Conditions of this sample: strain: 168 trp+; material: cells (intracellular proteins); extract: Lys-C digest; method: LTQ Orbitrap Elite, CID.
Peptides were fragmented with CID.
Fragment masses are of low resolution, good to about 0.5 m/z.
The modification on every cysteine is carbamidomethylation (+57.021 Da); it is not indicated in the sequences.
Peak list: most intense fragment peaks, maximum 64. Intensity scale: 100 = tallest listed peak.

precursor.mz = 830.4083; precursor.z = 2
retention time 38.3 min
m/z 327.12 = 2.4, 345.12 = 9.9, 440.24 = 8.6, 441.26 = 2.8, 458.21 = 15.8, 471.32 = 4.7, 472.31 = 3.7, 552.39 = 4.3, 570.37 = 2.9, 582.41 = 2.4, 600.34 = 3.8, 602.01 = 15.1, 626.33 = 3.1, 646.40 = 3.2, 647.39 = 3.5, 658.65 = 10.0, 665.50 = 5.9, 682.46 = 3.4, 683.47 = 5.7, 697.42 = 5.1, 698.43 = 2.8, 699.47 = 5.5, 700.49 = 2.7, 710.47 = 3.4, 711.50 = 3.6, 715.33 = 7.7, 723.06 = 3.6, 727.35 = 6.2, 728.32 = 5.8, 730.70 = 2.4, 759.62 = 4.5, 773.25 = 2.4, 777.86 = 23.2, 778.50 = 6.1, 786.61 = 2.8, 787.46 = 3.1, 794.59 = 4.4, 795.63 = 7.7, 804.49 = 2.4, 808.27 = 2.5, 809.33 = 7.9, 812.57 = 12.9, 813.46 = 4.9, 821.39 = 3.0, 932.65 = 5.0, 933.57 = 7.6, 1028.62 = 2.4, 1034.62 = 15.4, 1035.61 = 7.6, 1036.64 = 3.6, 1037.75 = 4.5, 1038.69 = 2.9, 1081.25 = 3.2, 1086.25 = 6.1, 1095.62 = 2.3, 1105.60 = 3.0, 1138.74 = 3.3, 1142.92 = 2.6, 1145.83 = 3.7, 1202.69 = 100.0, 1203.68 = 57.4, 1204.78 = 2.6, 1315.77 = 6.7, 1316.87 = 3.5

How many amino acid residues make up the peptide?
14 residues in total.

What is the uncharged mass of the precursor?
The expression (m/z − 1.00728) × 2 evaluates to 1658.802 Da.

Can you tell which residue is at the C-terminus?
Tryptophan, i.e. W.

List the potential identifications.
NTEIPAPVQYERGW [99%]

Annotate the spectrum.
710.47,y(5)
1034.62,y(8)
1105.60,y(9)
1202.69,y(10)
602.01,y(10)^2
1315.77,y(11)
658.65,y(11)^2
345.12,b(3)
458.21,b(4)
626.33,b(6)
327.12,b(3)-H2O
440.24,b(4)-H2O
804.49,b(8)-H2O
932.65,b(9)-H2O
933.57,b(9)-NH3
1095.62,b(10)-H2O
1035.61,y(8) isotope
1203.68,y(10) isotope
1316.87,y(11) isotope

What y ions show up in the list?
y5, y8, y9, y10 and y11.

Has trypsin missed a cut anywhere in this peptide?
1 skipped, after R12.

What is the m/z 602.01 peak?
Peak m/z 602.01 -> y(10)^2: the last 10 residues (PAPVQYERGW), charge 2+.